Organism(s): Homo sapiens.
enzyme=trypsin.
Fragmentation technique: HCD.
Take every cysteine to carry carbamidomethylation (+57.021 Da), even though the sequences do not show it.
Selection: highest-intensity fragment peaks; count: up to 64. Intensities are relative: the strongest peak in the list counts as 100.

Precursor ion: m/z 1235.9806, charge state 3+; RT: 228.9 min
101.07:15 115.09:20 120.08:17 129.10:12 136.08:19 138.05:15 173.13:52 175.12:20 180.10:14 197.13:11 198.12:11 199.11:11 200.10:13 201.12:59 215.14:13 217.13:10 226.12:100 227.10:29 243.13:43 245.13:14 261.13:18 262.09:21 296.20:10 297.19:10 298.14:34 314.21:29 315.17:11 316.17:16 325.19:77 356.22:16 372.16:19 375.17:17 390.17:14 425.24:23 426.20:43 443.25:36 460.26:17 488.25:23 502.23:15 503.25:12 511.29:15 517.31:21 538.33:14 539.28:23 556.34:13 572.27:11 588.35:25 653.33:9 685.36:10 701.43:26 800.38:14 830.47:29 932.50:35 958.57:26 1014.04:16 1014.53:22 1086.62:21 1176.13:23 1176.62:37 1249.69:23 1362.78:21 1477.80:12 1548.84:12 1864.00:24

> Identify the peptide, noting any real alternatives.
  TVLELM(+15.99)NPEAQLPQVYPFAADLYQKELATLQR	secure

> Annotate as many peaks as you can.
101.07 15 Q immonium
115.09 20 unknown
120.08 17 F immonium
129.10 12 unknown
136.08 19 Y immonium
138.05 15 unknown
173.13 52 a2
175.12 20 y1
180.10 14 unknown
197.13 11 int TL-H2O
198.12 11 int PQ-CO
199.11 11 int PE-CO
200.10 13 int AQ
201.12 59 b2
215.14 13 int TL
217.13 10 int PF-CO
226.12 100 int PQ
227.10 29 int PE
243.13 43 int LE
245.13 14 int PF
261.13 18 int LM(+15.99)
262.09 21 int M(+15.99)N
296.20 10 b3-H2O
297.19 10 unknown
298.14 34 int PEA
314.21 29 b3
315.17 11 unknown
316.17 16 int PFA
325.19 77 int PQV
356.22 16 int LEL
372.16 19 int ELM(+15.99)-H2O
375.17 17 int LM(+15.99)N
390.17 14 int ELM(+15.99)
425.24 23 b4-H2O
426.20 43 int PEAQ
443.25 36 b4
460.26 17 unknown
488.25 23 int PQVY
502.23 15 int PFAAD
503.25 12 int LELM(+15.99)
511.29 15 unknown
517.31 21 y4
538.33 14 b5-H2O
539.28 23 unknown
556.34 13 b5
572.27 11 unknown
588.35 25 y5
653.33 9 unknown
685.36 10 b6-H2O
701.43 26 y6
800.38 14 unknown
830.47 29 y7
932.50 35 y16²⁺
958.57 26 y8
1014.04 16 y17²⁺
1014.53 22 y17²⁺+i
1086.62 21 y9
1176.13 23 y20²⁺
1176.62 37 y20²⁺+i
1249.69 23 y10
1362.78 21 y11
1477.80 12 y12
1548.84 12 y13
1864.00 24 y16